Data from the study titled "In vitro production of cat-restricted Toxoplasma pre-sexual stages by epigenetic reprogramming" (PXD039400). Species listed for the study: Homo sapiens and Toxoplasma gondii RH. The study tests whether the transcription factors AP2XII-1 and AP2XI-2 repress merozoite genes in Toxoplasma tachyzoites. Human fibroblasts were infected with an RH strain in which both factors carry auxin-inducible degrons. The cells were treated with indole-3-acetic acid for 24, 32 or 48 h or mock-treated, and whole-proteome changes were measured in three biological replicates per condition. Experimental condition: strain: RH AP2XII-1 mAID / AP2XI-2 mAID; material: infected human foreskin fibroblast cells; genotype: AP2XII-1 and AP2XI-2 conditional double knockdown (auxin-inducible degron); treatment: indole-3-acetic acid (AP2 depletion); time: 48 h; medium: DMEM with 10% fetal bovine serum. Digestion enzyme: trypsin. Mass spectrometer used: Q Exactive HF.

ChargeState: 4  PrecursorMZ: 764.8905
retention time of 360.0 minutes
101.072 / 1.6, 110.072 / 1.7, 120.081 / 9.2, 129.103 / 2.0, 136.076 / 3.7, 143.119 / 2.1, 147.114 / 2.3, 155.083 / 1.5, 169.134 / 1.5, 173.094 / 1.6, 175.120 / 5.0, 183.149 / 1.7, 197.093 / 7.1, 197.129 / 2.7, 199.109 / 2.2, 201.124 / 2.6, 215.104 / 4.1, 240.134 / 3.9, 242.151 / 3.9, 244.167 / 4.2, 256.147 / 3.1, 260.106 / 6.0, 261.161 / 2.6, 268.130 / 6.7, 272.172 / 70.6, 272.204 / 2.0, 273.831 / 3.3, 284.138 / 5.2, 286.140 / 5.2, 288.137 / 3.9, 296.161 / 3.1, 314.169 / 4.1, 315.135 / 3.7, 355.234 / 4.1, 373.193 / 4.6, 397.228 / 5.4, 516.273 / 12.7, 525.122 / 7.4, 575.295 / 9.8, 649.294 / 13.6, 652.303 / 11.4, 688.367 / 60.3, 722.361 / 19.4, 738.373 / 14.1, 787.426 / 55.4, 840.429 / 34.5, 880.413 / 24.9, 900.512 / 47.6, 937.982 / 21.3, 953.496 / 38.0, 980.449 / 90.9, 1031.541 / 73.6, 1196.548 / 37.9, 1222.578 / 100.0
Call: [Acetyl]-ATAGQTDEGDRASLQLMQQLLVSTLDPR
Probability correct: 0.90
PTMs: acetylation on the N-terminus
Elemental formula: C127H214N38O47S
Calculated monoisotopic mass: 3055.5244 Da
Share of listed intensity explained: 31%
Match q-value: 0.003
Protein: HEAT repeat-containing protein (BN1205_012790, B9PYG8)
Residues: 2-29
Protein's organism: Toxoplasma gondii
Order not shown by the fragments: A1-T2, G4-L20, S23-D26
Annotated peaks:
101.072  Q immonium
175.120  y1
197.093  b2-H2O
215.104  b2
268.130  b3-H2O
272.172  y2
286.140  b3
355.234  internal LQL
373.193  internal QLM
688.367  y6
787.426  y7
900.512  y8